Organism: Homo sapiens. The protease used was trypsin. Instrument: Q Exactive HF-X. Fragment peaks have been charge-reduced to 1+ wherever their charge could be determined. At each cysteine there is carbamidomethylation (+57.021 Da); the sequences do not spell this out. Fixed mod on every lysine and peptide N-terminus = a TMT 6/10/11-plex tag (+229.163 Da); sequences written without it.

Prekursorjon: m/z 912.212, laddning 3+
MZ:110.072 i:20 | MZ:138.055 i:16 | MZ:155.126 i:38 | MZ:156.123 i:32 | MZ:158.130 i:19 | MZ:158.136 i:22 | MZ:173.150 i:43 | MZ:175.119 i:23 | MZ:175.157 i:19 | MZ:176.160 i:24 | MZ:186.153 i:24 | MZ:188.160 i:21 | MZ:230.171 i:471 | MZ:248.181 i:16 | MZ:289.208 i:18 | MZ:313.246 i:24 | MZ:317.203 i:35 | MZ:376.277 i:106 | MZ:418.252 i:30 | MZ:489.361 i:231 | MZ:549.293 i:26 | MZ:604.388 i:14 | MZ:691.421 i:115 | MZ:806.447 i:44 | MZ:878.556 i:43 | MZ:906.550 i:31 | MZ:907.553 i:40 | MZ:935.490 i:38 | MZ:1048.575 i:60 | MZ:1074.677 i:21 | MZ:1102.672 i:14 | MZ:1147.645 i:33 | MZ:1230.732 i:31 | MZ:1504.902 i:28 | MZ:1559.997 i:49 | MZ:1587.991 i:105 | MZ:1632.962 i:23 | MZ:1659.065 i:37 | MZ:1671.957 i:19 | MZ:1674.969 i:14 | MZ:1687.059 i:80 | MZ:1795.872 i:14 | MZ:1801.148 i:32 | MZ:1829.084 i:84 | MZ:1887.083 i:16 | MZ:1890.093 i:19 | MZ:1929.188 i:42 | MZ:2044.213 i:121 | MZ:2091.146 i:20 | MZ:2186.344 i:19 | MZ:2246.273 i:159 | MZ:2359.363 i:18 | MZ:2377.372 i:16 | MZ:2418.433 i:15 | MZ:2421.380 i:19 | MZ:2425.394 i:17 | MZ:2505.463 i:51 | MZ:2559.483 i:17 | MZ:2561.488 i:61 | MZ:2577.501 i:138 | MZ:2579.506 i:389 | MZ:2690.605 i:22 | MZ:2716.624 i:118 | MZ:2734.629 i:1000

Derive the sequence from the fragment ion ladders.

Converting the precursor at m/z 912.212 (3+) to neutral mass gives 2733.614 Da.

y ladder, read from the C-terminal end, beginning with water plus a proton (19.018):
y1 376.277: +357.259 = K(+229.16)
y2 489.361: +113.084 = L/I
y3 604.388: +115.027 = D
y4 691.421: +87.033 = S
y5 806.447: +115.026 = D
y6 935.490: +129.043 = E
y7 1048.575: +113.085 = L/I
y8 1147.645: +99.070 = V
y9 1504.902: +357.257 = K(+229.16)
y10 1632.962: +128.060 = Q
y12 1829.084: +196.122 = a gap that may be P + V (this step gives no order)
y13 2186.344: +357.260 = K(+229.16)
y15 2418.433: +232.089 = a gap that may be M + T (this step gives no order)
Whole peptide (MH+) minus the last y ion: 316.19 = S with the terminal +229.16

Stepping through the b ions from the N-terminus, beginning from a proton (1.007):
b1 317.203: +316.196 = S with the terminal +229.16
b2 418.252: +101.049 = T
b3 549.293: +131.041 = M
b4 906.550: +357.257 = K(+229.16)
b6 1102.672: +196.122 = a gap that may be P + V (this step gives no order)
b7 1230.732: +128.060 = Q
b8 1587.991: +357.259 = K(+229.16)
b9 1687.059: +99.068 = V
b11 1929.188: +242.129 = a gap that may be E + L/I (this step gives no order)
b12 2044.213: +115.025 = D
b14 2246.273: +202.060 = a gap that may be A + M, or D + S (this step gives no order)
b15 2359.363: +113.090 = L/I
Going from the last b ion to the whole peptide (MH+ minus water): 357.25 = K(+229.16)

Putting the steps together: STMK[196.122]QKVLEDSDLK. This is not a full sequence. Each L may be isoleucine.

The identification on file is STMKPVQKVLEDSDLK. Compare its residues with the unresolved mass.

196.122 = PV (calculated 196.121)
Its calculated mass is 2733.612 Da, and the precursor gives 2733.614.

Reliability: 99%
Fragment ions: 376.277 y(1), 489.361 y(2), 604.388 y(3), 691.421 y(4), 806.447 y(5), 935.490 y(6), 1048.575 y(7), 1147.645 y(8), 1504.902 y(9), 1632.962 y(10), 1829.084 y(12), 2186.344 y(13), 2418.433 y(15), 317.203 b(1), 418.252 b(2), 549.293 b(3), 906.550 b(4), 1102.672 b(6), 1230.732 b(7), 1587.991 b(8), 1687.059 b(9), 1929.188 b(11), 2044.213 b(12), 2246.273 b(14), 2359.363 b(15), 289.208 a(1), 878.556 a(4), 1074.677 a(6), 1559.997 a(8), 1659.065 a(9), 2734.629 precursor, 230.171 cleaved tag